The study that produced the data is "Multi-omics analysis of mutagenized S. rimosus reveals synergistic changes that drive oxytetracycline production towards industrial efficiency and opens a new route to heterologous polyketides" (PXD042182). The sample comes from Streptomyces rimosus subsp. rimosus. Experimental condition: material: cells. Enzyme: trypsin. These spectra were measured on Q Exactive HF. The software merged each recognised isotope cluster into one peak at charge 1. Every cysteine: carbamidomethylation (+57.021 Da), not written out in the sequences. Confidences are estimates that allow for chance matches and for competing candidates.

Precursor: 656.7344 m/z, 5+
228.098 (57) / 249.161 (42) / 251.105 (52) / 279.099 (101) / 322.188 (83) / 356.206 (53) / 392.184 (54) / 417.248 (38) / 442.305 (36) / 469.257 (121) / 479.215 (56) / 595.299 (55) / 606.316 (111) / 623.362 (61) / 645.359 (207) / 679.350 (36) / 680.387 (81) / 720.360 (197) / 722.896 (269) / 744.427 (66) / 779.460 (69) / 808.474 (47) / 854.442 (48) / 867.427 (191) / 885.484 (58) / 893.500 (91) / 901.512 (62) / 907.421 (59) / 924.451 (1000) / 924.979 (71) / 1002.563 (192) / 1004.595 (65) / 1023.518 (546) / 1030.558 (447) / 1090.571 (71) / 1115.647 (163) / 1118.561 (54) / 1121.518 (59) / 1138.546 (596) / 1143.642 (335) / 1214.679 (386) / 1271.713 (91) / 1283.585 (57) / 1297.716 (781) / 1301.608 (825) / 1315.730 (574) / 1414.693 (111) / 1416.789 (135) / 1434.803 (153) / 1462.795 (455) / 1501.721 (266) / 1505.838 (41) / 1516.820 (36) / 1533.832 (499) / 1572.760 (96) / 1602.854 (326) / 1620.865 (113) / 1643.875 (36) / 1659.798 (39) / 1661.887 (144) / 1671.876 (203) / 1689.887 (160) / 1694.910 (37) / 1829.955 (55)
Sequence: AQRPGIGVGGHIATFASSASLYDVGFNHFFR
ID confidence: secure, 99%
Formula: C150H219N43O41
Precursor mass error: -0.5 ppm
Bonds covered: 24 of 30
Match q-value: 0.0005
From protein: Pyruvate dehydrogenase E1 component (aceE1, A0ABY3Z6V9)
Protein's organism: Streptomyces rimosus
Measured neutral mass: 3278.636 Da
Order taken from the database: A1-R3, P4-I6, F30-R31
Fragment matches: [(251.105, "int YD-CO"), (279.099, "int YD"), (322.188, "y2"), (356.206, "b3"), (392.184, "int LYD"), (469.257, "y3"), (479.215, "int SLYD"), (606.316, "y4"), (623.362, "b6"), (680.387, "b7"), (720.360, "y5"), (722.896, "b15-H2O++"), (779.460, "b8"), (867.427, "y6"), (893.500, "b10"), (907.421, "y7-NH3"), (924.451, "y7"), (924.979, "b20-NH3++"), (1002.563, "a11"), (1023.518, "y8"), (1030.558, "b11"), (1115.647, "a12"), (1121.518, "y9-NH3"), (1138.546, "y9"), (1143.642, "b12"), (1214.679, "b13"), (1297.716, "b14-H2O"), (1301.608, "y10"), (1315.730, "b14"), (1414.693, "y11"), (1434.803, "a15"), (1462.795, "b15"), (1501.721, "y12"), (1505.838, "a16"), (1533.832, "b16"), (1572.760, "y13"), (1602.854, "b17-H2O"), (1620.865, "b17"), (1659.798, "y14"), (1689.887, "b18-H2O")]